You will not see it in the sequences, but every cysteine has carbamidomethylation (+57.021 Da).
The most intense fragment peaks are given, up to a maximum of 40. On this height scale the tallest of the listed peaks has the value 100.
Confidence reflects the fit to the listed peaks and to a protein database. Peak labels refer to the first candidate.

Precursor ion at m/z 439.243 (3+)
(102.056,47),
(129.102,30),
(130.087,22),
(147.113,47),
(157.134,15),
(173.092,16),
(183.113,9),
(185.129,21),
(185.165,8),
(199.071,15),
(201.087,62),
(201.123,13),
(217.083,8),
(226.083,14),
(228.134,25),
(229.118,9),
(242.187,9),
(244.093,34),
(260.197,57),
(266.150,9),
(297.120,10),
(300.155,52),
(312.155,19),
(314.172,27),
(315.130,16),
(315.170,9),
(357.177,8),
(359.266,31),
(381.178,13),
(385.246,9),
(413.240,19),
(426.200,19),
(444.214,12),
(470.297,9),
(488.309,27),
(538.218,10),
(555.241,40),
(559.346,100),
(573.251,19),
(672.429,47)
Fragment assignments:
* 147.113 = y1 +K
* 260.197 = y2 +L
* 359.266 = y3 +V
* 488.309 = y4 +E
* 559.346 = y5 +A
* 672.429 = y6 +I
* 217.083 = b2 +ES
* 444.214 = b4 +LN
* 573.251 = b5 +E
* 129.102 = y1-H2O
* 130.087 = y1-NH3
* 242.187 = y2-H2O
* 470.297 = y4-H2O
* 199.071 = b2-H2O
* 312.155 = b3-H2O
* 426.200 = b4-H2O
* 555.241 = b5-H2O
* 102.056 = a1
* 157.134 = int. AI-CO
* 173.092 = int. EA-CO
* 183.113 = int. SL-H2O
* 185.129 = int. AI
* 201.087 = int. EA
* 201.123 = int. SL
* 226.083 = int. NE-H2O
* 228.134 = int. LN
* 229.118 = int. EV
* 244.093 = int. NE
* 297.120 = int. NEA-H2O
* 300.155 = int. AEV
* 314.172 = int. EAI
* 315.130 = int. NEA
* 357.177 = int. LNE
* 413.240 = int. IAEV
Matches:
  ESLNEAIAEVLK	very strong
Mods: none; Theoretical neutral mass: 1314.7031 Da; Matched intensity: 94%; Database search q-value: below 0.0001; Observed mass: 1314.707 Da

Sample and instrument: Proteolytic enzyme: trypsin. Tandem mass spectra were obtained by HCD.